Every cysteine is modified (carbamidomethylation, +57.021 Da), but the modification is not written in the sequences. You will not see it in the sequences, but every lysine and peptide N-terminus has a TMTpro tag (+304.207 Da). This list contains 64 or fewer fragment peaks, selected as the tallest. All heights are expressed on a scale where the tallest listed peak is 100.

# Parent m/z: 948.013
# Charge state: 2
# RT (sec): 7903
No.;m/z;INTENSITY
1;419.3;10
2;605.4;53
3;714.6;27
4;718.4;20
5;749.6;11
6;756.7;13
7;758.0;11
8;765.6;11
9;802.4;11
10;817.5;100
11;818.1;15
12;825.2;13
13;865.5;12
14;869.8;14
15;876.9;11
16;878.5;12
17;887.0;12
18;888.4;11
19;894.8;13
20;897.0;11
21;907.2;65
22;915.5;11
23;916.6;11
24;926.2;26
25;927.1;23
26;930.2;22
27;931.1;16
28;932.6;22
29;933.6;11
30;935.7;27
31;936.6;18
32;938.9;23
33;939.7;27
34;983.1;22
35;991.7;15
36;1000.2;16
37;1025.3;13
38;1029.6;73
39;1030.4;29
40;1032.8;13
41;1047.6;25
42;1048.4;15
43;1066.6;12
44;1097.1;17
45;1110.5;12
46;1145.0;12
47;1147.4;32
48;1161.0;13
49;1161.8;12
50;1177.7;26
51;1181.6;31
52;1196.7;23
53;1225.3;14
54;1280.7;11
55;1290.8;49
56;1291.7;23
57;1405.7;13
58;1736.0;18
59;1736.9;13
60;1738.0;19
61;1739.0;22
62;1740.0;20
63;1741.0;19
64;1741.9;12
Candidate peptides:
1. NADIFNSDVVIVER: 99%
Mods: only the fixed ones; From protein: Chromatin assembly factor 1 subunit A (CHAF1A, Q13111); Protein positions: 529-542; Protein's organism: Homo sapiens
Assigned peaks: 419.3 = b1; 605.4 = b3; 714.6 = y6; 718.4 = b4; 865.5 = b5; 1066.6 = b7; 1177.7 = y10; 1181.6 = b8; 1280.7 = b9; 1290.8 = y11; 1291.7 = y11 13C; 1405.7 = y12

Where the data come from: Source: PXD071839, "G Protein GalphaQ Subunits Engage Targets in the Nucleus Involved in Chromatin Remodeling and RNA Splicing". Derived from Homo sapiens. Recorded for this sample: strain: HEK293A; material: cells; extract: streptavidin pulldown of biotinylated proteins; multiplexed conditions: Galphaq(Q209L)-TurboID, Galphaq(wild type)-TurboID, TurboID-CaaX control. Enzymatic digestion was performed using trypsin. Fragment spectra were generated by CID and measured on Orbitrap Fusion. Fragment tolerance: 0.5 m/z.